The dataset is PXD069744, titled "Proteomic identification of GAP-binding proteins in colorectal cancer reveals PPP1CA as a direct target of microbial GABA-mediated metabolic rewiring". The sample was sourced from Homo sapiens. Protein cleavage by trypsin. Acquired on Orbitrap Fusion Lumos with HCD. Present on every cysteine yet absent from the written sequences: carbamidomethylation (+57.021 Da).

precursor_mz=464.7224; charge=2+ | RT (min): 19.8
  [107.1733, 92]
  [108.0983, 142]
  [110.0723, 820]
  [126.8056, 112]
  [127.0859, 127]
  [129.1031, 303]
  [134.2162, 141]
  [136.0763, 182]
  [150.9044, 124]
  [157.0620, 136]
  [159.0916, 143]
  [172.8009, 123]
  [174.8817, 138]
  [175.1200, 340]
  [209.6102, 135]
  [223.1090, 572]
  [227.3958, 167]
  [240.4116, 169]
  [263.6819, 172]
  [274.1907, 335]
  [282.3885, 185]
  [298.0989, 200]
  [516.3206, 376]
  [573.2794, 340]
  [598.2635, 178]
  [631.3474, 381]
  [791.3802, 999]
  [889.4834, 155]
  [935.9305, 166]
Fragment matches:
175.12: y1 +R
274.19: y2 +V
516.32: y4 +LQ[+0.9840]
631.35: y5 +D
791.38: y6 +C
298.10: b2 +HC
110.07: immonium H
Proposed peptide: HCDLQ[+0.9840]VR
ID confidence: 0.98
Molecular formula: C37H61N13O13S
Calculated monoisotopic mass: 927.4233 Da
Error: +7.5 ppm
From protein: Eukaryotic translation initiation factor 3 subunit A (EIF3A, Q14152)
Location: 477-483